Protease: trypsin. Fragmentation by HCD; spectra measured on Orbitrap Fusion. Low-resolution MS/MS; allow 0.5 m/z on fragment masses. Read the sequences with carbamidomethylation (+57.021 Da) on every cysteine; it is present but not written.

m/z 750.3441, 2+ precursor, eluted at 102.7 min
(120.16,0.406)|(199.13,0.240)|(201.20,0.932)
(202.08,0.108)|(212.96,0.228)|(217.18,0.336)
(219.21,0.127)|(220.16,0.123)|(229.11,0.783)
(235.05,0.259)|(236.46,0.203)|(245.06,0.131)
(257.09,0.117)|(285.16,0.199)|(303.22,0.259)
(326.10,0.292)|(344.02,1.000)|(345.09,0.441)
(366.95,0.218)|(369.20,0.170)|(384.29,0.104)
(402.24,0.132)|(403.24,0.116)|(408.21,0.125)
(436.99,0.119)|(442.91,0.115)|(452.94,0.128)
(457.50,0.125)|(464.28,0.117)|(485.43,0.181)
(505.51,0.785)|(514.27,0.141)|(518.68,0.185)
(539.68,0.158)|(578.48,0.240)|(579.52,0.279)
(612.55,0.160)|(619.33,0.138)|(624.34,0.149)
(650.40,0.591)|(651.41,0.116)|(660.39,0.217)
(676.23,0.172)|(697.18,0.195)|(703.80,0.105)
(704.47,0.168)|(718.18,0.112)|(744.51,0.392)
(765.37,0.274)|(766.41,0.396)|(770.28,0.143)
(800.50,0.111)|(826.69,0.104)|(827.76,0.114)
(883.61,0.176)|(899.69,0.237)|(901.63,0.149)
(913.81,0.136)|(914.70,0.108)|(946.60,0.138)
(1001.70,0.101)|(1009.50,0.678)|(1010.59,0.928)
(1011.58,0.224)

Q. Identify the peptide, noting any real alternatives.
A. DLDFPFDAFEQR 99%

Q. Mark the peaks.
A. 344.02 b3, 201.20 a2, 505.51 y8^2, 229.11 b2, 1009.50 y8, 650.40 y5, 120.16 F immonium, 326.10 b3-18, 765.37 y6, 303.22 y2, 285.16 y2-18, 651.41 y5+i